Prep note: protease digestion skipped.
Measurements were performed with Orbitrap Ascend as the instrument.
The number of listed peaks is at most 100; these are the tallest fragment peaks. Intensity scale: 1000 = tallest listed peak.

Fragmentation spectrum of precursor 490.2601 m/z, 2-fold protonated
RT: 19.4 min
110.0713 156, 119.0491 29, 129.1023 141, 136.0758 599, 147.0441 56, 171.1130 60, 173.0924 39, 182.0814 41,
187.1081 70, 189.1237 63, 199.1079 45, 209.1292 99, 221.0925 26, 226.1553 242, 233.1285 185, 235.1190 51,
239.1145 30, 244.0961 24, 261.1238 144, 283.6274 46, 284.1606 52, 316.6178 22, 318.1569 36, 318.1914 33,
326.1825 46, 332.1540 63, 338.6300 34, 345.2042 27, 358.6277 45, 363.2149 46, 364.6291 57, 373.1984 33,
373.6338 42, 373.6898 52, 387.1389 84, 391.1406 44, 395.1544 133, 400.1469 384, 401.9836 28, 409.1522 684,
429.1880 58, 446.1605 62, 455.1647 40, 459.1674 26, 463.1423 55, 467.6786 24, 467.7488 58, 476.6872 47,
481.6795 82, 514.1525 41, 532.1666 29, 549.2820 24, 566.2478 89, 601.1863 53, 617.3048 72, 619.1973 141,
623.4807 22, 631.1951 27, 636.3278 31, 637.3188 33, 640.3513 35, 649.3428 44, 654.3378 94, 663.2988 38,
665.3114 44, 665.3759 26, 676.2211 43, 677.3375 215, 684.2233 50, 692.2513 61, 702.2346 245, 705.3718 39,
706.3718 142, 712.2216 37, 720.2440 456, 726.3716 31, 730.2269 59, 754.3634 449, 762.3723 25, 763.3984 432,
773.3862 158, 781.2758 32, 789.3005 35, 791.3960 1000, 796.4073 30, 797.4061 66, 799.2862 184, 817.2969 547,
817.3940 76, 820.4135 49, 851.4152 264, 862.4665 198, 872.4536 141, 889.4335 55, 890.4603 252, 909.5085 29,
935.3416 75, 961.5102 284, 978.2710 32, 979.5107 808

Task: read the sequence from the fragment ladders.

Precursor m/z = 490.2601, charge = 2+, neutral mass = 978.506 Da.

The y ladder begins at 19.018 (water plus a proton) and is read from the C-terminus:
y2 189.1237: +170.1059 = a mass that would fit A + V, or G + L/I
y3 326.1825: +137.0588 = H
y? 617.3048: +291.1223 = a mass that would fit Q + Y
y? 754.3634: +137.0586 = H
y? 851.4152: +97.0518 = P
MH+ - last y ion: 128.10 = K

The b-ion series, read from the N-terminus, with a start of 1.007 (one proton):
b2 226.1553: +225.1480 = a mass that would fit K + P
b3 363.2149: +137.0596 = H
b? 654.3378: +291.1229 = a mass that would fit Q + Y
b? 791.3960: +137.0582 = H
b? 890.4603: +99.0643 = V
From the end of the b ladder to the whole peptide (MH+, less water): 71.04 = A

What the steps support is KPH[291.1229 Da]HVA; they leave the rest open.

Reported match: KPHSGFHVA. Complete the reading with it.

SGF weighs 291.122, for the gap of 291.1229.
Whole peptide: calculated 978.504 Da, measured 978.506.

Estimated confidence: 0.99
Assigned peaks: y2 (189.1237); y3 (326.1825); y6 (617.3048); y7 (754.3634); y8 (851.4152); b2 (226.1553); b3 (363.2149); b6 (654.3378); b7 (791.3960); b8 (890.4603); y2-H2O (171.1130); b2-NH3 (209.1292); b3-H2O (345.2042); b6-H2O (636.3278); b7-H2O (773.3862); b8-H2O (872.4536); a7 (763.3984); a8 (862.4665); prec (979.5107); internal HSGF (429.1880); internal PHSGFH (663.2988); imm(H) (110.0713)